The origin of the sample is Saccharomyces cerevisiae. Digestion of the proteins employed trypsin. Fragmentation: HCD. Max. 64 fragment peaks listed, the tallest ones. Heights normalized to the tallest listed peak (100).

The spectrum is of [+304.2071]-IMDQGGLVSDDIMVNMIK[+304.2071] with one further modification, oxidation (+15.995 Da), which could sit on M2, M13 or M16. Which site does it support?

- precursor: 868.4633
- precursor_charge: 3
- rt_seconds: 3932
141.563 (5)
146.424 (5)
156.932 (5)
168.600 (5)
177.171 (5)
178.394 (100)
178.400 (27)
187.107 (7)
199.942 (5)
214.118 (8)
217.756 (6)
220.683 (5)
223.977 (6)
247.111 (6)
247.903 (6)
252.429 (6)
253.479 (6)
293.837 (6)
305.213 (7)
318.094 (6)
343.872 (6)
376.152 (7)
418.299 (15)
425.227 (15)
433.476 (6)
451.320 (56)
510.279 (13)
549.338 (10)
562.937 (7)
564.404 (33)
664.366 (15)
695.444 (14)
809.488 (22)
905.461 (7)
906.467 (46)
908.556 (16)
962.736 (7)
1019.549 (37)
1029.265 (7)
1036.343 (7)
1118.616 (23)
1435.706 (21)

ion(s): y3 at 695.444, y4 at 809.488 and y5 at 908.556 | fits: M13 | does not fit: M16. The site that agrees with b6 at 906.467, b7 at 1019.549 and b8 at 1118.616 is M13 and not M2. Modification site M13, peptide [+304.2071]-IMDQGGLVSDDIM[+15.9949]VNMIK[+304.2071].

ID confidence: firm, 99%
Fragment annotation: 187.11: internal VS; 214.12: internal VN; 247.11: internal M[+15.9949]V; 305.21: intact tag; 318.09: internal SDD; 376.15: internal DIM[+15.9949]; 418.30: b1; 451.32: y1; 549.34: b2; 564.40: y2; 664.37: b3; 695.44: y3; 809.49: y4; 906.47: b6; 908.56: y5; 1019.55: b7; 1118.62: b8; 1435.71: b11